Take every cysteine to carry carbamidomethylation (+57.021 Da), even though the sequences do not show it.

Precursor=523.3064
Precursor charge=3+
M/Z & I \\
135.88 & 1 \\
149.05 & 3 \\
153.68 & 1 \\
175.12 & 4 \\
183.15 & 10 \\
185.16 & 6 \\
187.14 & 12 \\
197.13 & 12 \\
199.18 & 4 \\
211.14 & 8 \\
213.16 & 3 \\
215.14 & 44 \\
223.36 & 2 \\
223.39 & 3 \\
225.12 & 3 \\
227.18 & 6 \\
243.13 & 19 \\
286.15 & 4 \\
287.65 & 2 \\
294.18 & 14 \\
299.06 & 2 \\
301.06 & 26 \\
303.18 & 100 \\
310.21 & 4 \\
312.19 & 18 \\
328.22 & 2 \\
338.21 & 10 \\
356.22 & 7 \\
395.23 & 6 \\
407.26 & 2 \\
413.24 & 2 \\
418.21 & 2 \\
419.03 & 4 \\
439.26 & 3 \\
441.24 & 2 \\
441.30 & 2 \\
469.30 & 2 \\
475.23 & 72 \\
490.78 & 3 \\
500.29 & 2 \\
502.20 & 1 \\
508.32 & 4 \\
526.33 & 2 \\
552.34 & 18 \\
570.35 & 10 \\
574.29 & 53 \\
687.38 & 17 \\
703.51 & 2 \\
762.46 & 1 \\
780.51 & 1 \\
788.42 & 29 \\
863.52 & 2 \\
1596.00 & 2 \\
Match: ELLLTPLTLVGDQR [99%]
Chemical formula: C70H122N18O22
Calculated monoisotopic mass: 1566.8981 Da
Intensity explained: 82%
Backbone bonds with an ion: 11 of 13
Protein: 30S ribosomal protein S9 (rps9p, A0A060HLY8)
Taxon: Nitrososphaera viennensis
Neutral mass: 1566.897 Da
Stretches of unproven order: E1-L2, P6-L7
Explained peaks: y1 at 175.12, y2 at 303.18, y3 at 418.21, y4 at 475.23, y5 at 574.29, y5^2 at 287.65, y6 at 687.38, y7 at 788.42, b2 at 243.13, b3 at 356.22, b4 at 469.30, b5 at 570.35, y2-17 at 286.15, y9-18^2 at 490.78, b2-18 at 225.12, b3-18 at 338.21, b5-18 at 552.34, b8-18 at 863.52, a2 at 215.14, a3 at 328.22, internal PL-28 at 183.15, internal LV-28 at 185.16, internal LL-28 at 199.18, internal PL at 211.14, internal LV at 213.16, internal LL at 227.18, internal LTP-18 at 294.18, internal LTP at 312.19, internal TPLT at 413.24

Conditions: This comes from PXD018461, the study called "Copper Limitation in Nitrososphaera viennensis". Sample from Nitrososphaera viennensis EN76. Sample conditions: strain: EN76; material: cells; treatment: copper limitation (TETA chelator); time: 13 days; extract: TRIzol protein extract. The enzyme used for digestion was trypsin. Mass spectrometer: Q Exactive Plus. Note that fragments of known charge are reported as if singly charged.